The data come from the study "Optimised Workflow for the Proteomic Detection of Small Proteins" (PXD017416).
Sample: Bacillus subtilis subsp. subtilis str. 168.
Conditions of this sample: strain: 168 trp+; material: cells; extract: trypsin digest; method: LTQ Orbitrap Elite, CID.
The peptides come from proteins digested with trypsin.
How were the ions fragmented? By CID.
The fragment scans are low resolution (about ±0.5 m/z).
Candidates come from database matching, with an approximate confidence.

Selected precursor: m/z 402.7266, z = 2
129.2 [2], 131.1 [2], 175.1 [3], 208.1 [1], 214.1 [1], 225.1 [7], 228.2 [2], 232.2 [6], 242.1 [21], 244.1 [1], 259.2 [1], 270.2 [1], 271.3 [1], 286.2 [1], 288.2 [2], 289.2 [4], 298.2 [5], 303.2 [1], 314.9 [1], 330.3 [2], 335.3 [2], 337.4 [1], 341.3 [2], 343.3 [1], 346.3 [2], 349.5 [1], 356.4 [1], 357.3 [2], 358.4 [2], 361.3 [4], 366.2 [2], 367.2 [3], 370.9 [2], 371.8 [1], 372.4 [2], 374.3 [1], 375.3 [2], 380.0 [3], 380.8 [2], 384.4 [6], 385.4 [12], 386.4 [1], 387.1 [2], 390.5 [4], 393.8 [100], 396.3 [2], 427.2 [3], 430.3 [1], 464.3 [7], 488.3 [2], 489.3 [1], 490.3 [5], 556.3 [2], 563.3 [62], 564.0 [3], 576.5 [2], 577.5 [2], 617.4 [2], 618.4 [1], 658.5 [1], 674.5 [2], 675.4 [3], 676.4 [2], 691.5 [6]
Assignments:
225.1 b2-NH3
242.1 b2
335.3 y3
341.3 b3
393.8 precursor-H2O 2+
464.3 y4
563.3 y5
674.5 y6-NH3
691.5 y6
Best match: LQVETSK, 95%
Modified residues: none; Elemental formula: C34H61N9O13; Monoisotopic mass: 803.4389 Da; Mass error: -0.3 ppm; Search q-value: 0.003; Protein match: Uncharacterized protein YqaP (yqaP, P45913); Measured neutral mass: 803.439 Da; Order taken from the database: T5-K7